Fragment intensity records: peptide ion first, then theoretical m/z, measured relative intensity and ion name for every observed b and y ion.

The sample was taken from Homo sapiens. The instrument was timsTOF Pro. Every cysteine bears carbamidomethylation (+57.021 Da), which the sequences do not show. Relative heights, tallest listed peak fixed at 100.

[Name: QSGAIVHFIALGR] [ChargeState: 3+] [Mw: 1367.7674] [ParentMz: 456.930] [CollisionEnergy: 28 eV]
| peak_mz | INTENSITY | label |
| ---: | ---: | ---: |
| 345.22 | 44 | y3+ |
| 407.24 | 43 | y7++ |
| 416.26 | 24 | y4+ |
| 456.77 | 50 | y8++ |
| 457.24 | 43 | b5+ |
| 513.32 | 45 | y9++ |
| 529.35 | 74 | y5+ |
| 548.83 | 100 | y10++ |
| 620.86 | 46 | y12++ |
| 676.41 | 50 | y6+ |
| 813.47 | 38 | y7+ |
| 912.54 | 30 | y8+ |
//

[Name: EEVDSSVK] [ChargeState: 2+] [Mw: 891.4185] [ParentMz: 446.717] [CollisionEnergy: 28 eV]
| peak_mz | INTENSITY | label |
| ---: | ---: | ---: |
| 259.09 | 66 | b2+ |
| 420.25 | 56 | y4+ |
| 535.27 | 100 | y5+ |
| 634.34 | 55 | y6+ |
| 763.38 | 92 | y7+ |
//

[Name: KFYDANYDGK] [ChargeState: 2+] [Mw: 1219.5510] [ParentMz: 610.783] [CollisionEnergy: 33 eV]
| peak_mz | INTENSITY | label |
| ---: | ---: | ---: |
| 276.17 | 62 | b2+ |
| 319.16 | 35 | y3+ |
| 439.23 | 90 | b3+ |
| 482.22 | 47 | y4+ |
| 554.26 | 65 | b4+ |
| 596.27 | 34 | y5+ |
| 667.30 | 65 | y6+ |
| 782.33 | 33 | y7+ |
| 902.40 | 23 | b7+ |
| 945.39 | 17 | y8+ |
| 1017.43 | 12 | b8+ |
| 1074.45 | 22 | b9+ |
| 1092.46 | 100 | y9+ |
//